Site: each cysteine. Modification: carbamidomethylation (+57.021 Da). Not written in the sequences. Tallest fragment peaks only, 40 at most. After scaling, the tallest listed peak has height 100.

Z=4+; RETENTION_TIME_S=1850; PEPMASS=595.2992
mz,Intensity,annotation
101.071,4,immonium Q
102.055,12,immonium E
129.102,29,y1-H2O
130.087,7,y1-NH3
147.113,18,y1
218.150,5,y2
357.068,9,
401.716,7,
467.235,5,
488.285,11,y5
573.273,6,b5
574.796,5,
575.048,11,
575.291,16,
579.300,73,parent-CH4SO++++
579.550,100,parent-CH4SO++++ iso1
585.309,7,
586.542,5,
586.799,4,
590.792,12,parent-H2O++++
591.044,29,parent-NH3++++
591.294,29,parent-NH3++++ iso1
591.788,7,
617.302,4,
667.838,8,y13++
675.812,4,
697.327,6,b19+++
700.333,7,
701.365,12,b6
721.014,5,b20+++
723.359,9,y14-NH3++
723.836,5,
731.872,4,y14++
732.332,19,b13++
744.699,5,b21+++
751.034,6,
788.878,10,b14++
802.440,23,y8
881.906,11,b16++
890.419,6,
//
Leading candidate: GRTEEKTNQTM(ox)GNIGEKAQAAK 0.99
PTMs: oxidation on M11
Theoretical neutral mass: 2377.1656 Da
Mass error: +0.9 ppm
Share of listed intensity explained: 81%
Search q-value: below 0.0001
Observed mass: 2377.168 Da
Stretches of unproven order: G1-E5, T7-N8, T10-N13, G15-E16, A18-Q19

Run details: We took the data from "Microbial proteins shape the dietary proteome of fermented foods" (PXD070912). Experimental condition: material: tempeh; extract: SDS lysate, S-Trap tryptic peptides. The proteins underwent trypsin digestion. Fragmentation was carried out by HCD, with Orbitrap Exploris 480 as the instrument.